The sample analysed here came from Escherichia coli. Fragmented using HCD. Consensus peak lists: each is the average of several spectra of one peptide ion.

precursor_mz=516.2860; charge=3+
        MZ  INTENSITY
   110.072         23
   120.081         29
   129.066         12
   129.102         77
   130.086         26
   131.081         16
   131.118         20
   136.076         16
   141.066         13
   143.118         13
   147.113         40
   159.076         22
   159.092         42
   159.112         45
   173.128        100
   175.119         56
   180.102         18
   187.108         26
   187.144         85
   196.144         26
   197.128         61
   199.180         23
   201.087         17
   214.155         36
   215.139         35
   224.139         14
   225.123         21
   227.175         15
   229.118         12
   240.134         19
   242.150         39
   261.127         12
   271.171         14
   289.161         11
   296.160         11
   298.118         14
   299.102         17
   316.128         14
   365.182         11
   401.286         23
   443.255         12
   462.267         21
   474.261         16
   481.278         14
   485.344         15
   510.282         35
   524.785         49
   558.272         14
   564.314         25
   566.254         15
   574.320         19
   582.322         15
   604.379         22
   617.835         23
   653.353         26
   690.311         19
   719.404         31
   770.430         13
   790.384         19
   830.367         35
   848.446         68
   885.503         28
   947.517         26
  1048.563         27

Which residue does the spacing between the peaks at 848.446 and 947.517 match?
gap=99.071; residue=valine (V); residue mass=99.068

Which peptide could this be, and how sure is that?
{"QLASVTVEDSRTLK": 0.99}

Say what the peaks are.
mz,ion
129.102,y1-H2O
848.446,y7
524.785,y9 2+
147.113,y1
242.150,b2
214.155,a2
510.282,precursor-H2O 3+
719.404,y6
1048.563,y9
130.086,y1-NH3
653.353,y12 2+
947.517,y8
617.835,y11 2+
604.379,y5
225.123,b2-NH3
574.320,y10 2+
474.261,y8 2+
582.322,b6-H2O
481.278,b5-H2O
224.139,b2-H2O
296.160,b3-NH3